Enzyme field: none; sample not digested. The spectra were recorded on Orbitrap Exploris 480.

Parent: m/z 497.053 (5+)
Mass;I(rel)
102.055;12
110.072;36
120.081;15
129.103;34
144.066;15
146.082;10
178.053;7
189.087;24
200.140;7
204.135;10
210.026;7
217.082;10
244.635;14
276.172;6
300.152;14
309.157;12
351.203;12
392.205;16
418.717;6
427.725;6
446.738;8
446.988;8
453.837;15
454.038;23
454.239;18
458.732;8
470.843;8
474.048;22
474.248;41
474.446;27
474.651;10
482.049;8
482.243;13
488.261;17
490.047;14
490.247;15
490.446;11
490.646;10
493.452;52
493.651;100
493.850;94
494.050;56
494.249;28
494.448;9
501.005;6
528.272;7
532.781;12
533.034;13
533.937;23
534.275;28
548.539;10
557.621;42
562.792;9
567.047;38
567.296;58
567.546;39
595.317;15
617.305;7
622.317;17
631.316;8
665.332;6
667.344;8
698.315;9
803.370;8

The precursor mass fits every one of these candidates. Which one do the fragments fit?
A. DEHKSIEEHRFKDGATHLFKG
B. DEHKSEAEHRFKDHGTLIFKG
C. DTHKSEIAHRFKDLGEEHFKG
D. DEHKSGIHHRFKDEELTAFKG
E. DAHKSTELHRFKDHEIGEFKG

C, i.e. DTHKSEIAHRFKDLGEEHFKG. Matches among the b and y ions: 2 for A, 2 for B, 17 for C, 2 for D and 5 for E.

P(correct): 99%
Assignments:
ion	m/z
imm. E	102.055
imm. H	110.072
imm. F	120.081
a2	189.087
y2	204.135
b2	217.082
y4²⁺	244.635
y5-H2O²⁺	300.152
y5²⁺	309.157
y3	351.203
y19⁵⁺	453.837
y19⁵⁺ 13C	454.038
a4	454.239
y8²⁺	458.732
y20⁵⁺	474.048
y20⁵⁺ 13C	474.248
y20⁵⁺ 13C2	474.446
y20⁵⁺ 13C3	474.651
b4	482.243
y4	488.261
parent-H2O⁵⁺	493.452
parent-NH3⁵⁺	493.651
parent-NH3⁵⁺ 13C	493.850
parent-NH3⁵⁺ 13C2	494.050
parent-NH3⁵⁺ 13C3	494.249
y13³⁺	533.937
y13³⁺ 13C	534.275
y14³⁺	557.621
y15³⁺	595.317
y5	617.305
b16³⁺	622.317
b17³⁺	665.332
y17³⁺	667.344
b6	698.315
y7	803.370